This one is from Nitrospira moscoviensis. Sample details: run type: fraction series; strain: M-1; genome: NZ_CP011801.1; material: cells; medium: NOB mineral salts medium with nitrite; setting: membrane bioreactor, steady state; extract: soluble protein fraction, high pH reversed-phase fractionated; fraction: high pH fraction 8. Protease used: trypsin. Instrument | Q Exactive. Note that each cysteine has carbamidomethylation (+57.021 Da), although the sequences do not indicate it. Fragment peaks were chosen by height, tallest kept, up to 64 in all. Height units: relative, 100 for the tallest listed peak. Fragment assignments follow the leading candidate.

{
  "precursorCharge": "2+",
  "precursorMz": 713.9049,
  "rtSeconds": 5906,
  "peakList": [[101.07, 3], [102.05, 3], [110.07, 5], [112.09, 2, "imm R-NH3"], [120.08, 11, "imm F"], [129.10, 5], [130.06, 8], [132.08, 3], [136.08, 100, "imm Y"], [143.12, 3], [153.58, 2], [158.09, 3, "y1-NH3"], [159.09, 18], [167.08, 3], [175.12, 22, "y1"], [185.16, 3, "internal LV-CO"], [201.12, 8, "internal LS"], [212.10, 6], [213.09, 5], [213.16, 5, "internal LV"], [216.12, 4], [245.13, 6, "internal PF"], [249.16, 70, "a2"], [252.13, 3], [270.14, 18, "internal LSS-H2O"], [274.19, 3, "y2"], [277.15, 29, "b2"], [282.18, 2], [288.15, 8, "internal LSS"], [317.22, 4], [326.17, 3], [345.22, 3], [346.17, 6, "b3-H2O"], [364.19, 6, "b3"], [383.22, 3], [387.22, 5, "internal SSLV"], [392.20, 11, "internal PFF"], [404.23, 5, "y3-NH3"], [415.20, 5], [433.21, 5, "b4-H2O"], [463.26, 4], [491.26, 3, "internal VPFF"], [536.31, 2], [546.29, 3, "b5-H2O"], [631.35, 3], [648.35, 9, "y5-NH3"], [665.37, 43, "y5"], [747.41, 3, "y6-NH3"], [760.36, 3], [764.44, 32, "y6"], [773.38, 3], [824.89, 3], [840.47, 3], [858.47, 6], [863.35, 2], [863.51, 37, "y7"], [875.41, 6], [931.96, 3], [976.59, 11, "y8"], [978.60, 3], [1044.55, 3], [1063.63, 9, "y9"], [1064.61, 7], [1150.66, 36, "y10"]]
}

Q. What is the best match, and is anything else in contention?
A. YLSSLVVPFFVR (prob. 0.99)

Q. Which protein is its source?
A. histidine kinase (NITMOv2_0569, A0A0K2G7U8), residues 303 to 314.